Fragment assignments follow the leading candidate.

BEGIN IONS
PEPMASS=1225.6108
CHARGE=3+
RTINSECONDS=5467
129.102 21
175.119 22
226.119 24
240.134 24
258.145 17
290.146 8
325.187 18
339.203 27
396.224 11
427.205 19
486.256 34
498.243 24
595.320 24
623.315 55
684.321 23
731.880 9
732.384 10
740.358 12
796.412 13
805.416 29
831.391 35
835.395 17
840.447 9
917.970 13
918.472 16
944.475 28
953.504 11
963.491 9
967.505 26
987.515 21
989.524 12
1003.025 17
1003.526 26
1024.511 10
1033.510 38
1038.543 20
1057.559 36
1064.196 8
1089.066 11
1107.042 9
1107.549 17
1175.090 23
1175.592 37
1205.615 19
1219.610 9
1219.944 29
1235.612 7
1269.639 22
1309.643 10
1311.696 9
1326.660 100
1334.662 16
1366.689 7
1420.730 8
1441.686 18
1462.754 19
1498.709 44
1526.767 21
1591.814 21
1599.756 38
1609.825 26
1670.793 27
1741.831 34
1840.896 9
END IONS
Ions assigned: 129.10 = a1, 175.12 = y1, 226.12 = int PQ, 240.13 = b2-H2O, 258.15 = b2, 290.15 = y2, 325.19 = int PQV, 339.20 = b3-H2O, 396.22 = int PQVA, 427.21 = y3, 486.26 = b4, 498.24 = y4, 595.32 = a5, 623.32 = b5, 684.32 = y5, 731.88 = b12(2+), 732.38 = b12(2+) M+1, 796.41 = b13-H2O(2+), 805.42 = b13(2+), 831.39 = y6, 835.40 = b7, 917.97 = b15(2+), 918.47 = b15(2+) M+1, 944.48 = y7, 963.49 = b8, 967.51 = b16(2+), 1003.03 = b17(2+), 1003.53 = b17(2+) M+1, 1024.51 = y19-H2O(2+), 1033.51 = y19(2+), 1038.54 = b18(2+), 1057.56 = y8, 1089.07 = b19(2+), 1107.04 = y20(2+), 1107.55 = y20(2+) M+1, 1175.09 = b21(2+), 1175.59 = b21(2+) M+1, 1205.62 = b10, 1219.61 = precursor-H2O(3+), 1219.94 = precursor-NH3(3+), 1235.61 = y22(2+), 1269.64 = y10, 1309.64 = b24(2+), 1326.66 = y11, 1334.66 = b11, 1420.73 = y25(2+), 1441.69 = y12, 1462.75 = b12, 1498.71 = y13, 1526.77 = y27(2+), 1591.81 = b13-H2O, 1599.76 = y14, 1609.83 = b13, 1670.79 = y15, 1741.83 = y16, 1840.90 = y17
Peptide candidates:
#1 [Carbamidomethyl]-VTVEHPDKLEEKFPQVAATGDGPDIIFWAHDR 0.70
Neutral mass: 3673.811 Da

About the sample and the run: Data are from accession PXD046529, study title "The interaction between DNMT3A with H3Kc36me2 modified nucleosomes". Derived from Homo sapiens. Proteolysis was carried out with trypsin. MS instrument: Orbitrap Fusion Lumos.